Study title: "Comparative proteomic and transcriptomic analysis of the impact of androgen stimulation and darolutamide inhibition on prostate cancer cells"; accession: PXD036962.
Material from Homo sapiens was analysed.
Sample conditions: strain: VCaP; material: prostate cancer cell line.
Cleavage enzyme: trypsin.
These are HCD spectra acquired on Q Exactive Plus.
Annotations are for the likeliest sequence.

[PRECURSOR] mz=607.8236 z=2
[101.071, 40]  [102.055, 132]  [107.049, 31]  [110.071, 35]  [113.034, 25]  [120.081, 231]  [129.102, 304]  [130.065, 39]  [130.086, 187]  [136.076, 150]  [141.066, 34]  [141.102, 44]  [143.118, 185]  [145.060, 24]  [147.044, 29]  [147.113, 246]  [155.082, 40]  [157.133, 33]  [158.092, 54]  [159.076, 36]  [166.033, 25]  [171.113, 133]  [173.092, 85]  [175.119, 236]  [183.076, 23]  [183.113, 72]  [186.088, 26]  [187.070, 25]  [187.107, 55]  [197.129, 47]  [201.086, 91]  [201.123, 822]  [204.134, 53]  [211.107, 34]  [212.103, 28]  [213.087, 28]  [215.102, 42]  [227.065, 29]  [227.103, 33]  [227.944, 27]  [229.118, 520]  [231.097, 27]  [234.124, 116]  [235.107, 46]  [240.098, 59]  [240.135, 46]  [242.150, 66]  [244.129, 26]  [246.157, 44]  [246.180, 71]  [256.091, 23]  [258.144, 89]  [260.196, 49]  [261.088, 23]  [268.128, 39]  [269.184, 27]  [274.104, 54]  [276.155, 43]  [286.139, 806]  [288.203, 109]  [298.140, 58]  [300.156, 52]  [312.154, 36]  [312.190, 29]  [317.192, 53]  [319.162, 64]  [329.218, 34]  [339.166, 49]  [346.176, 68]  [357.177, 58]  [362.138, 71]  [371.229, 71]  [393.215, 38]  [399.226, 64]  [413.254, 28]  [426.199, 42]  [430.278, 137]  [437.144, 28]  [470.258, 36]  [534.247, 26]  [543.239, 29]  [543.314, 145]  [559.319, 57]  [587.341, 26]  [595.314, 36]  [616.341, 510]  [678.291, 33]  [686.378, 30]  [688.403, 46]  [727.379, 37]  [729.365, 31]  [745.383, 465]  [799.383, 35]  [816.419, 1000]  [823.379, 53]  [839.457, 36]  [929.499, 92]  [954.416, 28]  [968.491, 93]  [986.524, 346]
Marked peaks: y1 (175.119), y2 (246.157), y3 (317.192), y4 (430.278), y5 (559.319), y6 (616.341), y7 (745.383), y8 (816.419), y9 (929.499), y10 (986.524), b2 (229.118), b3 (286.139), b4 (399.226), b5 (470.258), y1-NH3 (158.092), y4-NH3 (413.254), y7-H2O (727.379), b2-H2O (211.107), b3-H2O (268.128), a2 (201.123), a3 (258.144), a4 (371.229), LG-CO internal (143.118), EG-CO internal (159.076), LG internal (171.113), AE-CO internal (173.092), AE-H2O internal (183.076), EG internal (187.070), AE internal (201.086), GLA internal (242.150), GEL internal (300.156), immonium E (102.055)
What it could be:
1. DLGLAEGELAAR [firm, 99%]
PTMs: none
Formula: C51H87N15O19
Calculated monoisotopic mass: 1213.6303 Da
Precursor mass error: +2.0 ppm
Cleavages seen: 10 of 11
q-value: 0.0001
Measured neutral mass: 1213.633 Da
Order taken from the database: D1-L2